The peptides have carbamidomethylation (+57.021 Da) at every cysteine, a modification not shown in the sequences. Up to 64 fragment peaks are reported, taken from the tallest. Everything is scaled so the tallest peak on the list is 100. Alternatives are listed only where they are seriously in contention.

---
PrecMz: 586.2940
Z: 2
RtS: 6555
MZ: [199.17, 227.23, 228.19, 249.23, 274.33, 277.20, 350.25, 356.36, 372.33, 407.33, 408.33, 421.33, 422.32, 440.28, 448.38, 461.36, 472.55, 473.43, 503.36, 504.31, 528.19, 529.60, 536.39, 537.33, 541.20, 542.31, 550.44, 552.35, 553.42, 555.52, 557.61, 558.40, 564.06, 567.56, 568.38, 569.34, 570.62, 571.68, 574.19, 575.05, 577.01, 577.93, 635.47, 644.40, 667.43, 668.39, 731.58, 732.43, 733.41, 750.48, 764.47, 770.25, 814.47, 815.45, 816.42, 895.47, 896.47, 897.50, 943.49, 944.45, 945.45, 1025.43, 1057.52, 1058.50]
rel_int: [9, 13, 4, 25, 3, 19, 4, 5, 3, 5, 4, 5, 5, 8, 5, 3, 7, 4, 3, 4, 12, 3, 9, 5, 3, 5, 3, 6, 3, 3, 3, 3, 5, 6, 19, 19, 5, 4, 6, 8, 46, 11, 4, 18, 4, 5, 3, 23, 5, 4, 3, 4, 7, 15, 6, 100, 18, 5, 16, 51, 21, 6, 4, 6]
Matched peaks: 249.23 a2 | 277.20 b2 | 440.28 b3 | 552.35 y4-NH3 | 569.34 y4 | 577.01 p-H2O^2 | 732.43 y5 | 733.41 y5+i | 750.48 b5 | 895.47 y6 | 896.47 y6+i | 897.50 b6 | 1025.43 b7 | 1058.50 y7
Peptide matches:
* LYYYFFQK (very high)
Mods: none
Molecular formula: C62H78N10O13
Theoretical neutral mass: 1170.5750 Da
Precursor error: -1.3 ppm
Share of listed intensity explained: 44%
Bond coverage: 7 of 7
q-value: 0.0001
Residues whose order the peaks leave open: none

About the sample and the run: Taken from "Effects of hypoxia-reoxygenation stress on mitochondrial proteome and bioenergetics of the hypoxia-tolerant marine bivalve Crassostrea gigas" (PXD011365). Sample source (organism): Magallana gigas. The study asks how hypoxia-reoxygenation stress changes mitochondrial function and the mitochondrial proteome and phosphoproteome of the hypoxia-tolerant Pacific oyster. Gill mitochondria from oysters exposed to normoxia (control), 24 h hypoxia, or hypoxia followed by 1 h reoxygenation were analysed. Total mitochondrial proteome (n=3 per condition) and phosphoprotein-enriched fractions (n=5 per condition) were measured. Experimental condition: material: gill mitochondria; extract: phosphoprotein-enriched mitochondrial proteins. Proteolysis was carried out with trypsin. The data were collected using CID fragmentation. Fragment masses are of low resolution, good to about 0.5 m/z.